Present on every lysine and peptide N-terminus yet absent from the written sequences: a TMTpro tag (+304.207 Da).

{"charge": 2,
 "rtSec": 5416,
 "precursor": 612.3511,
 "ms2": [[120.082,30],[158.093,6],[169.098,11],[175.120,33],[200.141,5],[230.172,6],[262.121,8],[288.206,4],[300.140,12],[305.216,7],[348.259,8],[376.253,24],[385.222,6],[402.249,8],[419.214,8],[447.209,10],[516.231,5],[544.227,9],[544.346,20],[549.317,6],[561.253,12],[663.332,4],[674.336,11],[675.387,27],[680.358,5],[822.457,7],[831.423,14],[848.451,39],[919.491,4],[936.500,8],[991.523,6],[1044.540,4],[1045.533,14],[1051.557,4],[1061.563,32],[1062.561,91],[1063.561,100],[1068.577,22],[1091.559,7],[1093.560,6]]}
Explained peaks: 120.082 is imm. F; 158.093 is y1-NH3; 175.120 is y1; 288.206 is y2; 300.140 is int(PAM); 305.216 is cleaved tag; 348.259 is a1; 376.253 is b1; 385.222 is y3-NH3; 402.249 is y3; 447.209 is int(PAMF); 544.346 is b3; 549.317 is y4; 561.253 is int(PAMFN); 663.332 is y5-NH3; 674.336 is int(PAMFNI); 675.387 is b4; 680.358 is y5; 822.457 is b5; 831.423 is y7-NH3; 848.451 is y7; 936.500 is b6
Best hit: APAMFNIR, very strong
Modifications: only the fixed ones
Elemental formula: C49[13C]7H91N13[15N]2O13S
Calculated mass: 1222.6817 Da
Intensity explained: 47%
Observed mass: 1222.688 Da

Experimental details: The sample was obtained from Mus musculus. Recorded for this sample: run type: fraction series; material: hippocampus; fraction: 7. Digestion: trypsin. Instrument: Orbitrap Exploris 480 (fragmentation by HCD).